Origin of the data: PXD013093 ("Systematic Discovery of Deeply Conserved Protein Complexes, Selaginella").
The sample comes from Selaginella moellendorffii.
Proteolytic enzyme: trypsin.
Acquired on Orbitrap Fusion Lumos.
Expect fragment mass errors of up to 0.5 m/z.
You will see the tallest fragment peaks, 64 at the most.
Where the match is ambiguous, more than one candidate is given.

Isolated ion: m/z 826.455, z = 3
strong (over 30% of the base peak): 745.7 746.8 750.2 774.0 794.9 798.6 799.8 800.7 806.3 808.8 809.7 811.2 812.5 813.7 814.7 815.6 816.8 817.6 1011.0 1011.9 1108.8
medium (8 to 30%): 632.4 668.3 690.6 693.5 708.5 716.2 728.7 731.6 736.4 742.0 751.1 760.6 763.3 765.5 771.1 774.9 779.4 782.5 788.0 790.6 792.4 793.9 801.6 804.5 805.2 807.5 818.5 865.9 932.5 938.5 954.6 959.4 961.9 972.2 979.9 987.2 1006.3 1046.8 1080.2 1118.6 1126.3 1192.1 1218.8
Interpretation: EISKPLVLVPEQGKDLVAPDSSR
ID confidence: good
Mods: none | Calculated monoisotopic mass: 2476.3537 Da | Share of listed intensity explained: 17% | Cleavages seen: 7 of 22 | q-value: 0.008 | Measured neutral mass: 2476.343 Da | Stretches of unproven order: E1-K4, P5-L8, P10-K14, L16-V17, A18-S21, S22-R23
Fragment matches: {"y6": 632.4, "y9": 959.4, "y14 2+": 750.2, "y15 2+": 799.8, "y19 2+": 1011.0, "b15 2+": 817.6, "b21 2+": 1108.8}